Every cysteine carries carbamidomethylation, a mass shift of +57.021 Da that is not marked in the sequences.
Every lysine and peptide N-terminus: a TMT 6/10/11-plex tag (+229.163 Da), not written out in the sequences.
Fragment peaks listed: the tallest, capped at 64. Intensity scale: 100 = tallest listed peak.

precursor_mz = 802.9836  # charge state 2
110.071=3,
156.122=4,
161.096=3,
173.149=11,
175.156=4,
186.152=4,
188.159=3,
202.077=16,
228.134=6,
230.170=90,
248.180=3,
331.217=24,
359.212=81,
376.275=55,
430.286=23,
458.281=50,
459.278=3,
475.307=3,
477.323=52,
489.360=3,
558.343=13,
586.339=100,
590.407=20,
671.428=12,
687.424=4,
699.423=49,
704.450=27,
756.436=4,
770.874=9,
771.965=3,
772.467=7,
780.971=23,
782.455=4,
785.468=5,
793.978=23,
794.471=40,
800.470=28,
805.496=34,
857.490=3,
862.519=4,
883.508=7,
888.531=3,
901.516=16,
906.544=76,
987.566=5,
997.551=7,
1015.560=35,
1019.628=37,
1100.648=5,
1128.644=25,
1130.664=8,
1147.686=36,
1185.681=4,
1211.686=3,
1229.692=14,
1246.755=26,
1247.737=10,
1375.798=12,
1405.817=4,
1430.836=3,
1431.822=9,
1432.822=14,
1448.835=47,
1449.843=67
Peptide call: EVQITTNITK (high)
Modified residues: only the fixed ones
Theoretical neutral mass: 1603.9551 Da
Explained intensity: 78%
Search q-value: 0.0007
From protein: GNAT family N-acetyltransferase (EU348_10545, A0A411DMJ9)
Precursor neutral mass: 1603.953 Da
Ions assigned: y1 (376.275), y2 (477.323), y3 (590.407), y4 (704.450), y5 (805.496), y6 (906.544), y7 (1019.628), y8 (1147.686), y9 (1246.755), b1 (359.212), b2 (458.281), b3 (586.339), b4 (699.423), b5 (800.470), b6 (901.516), b7 (1015.560), b8 (1128.644), b9 (1229.692), y4-NH3 (687.424), y6-H2O (888.531), y8-NH3 (1130.664), b5-H2O (782.455), b6-H2O (883.508), b7-H2O (997.551), b9-H2O (1211.686), a1 (331.217), a2 (430.286), a3 (558.343), a4 (671.428), a7 (987.566), a8 (1100.648), prec-H2O 2+ (793.978), prec-NH3 2+ (794.471), internal VQ (228.134), cleaved tag (230.170)

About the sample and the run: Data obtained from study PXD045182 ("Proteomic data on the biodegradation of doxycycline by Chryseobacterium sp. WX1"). Sample organism: Chryseobacterium sp. P567. Protease for the digest: trypsin. For these measurements the instrument was Orbitrap Exploris 480 and fragmentation was done by HCD.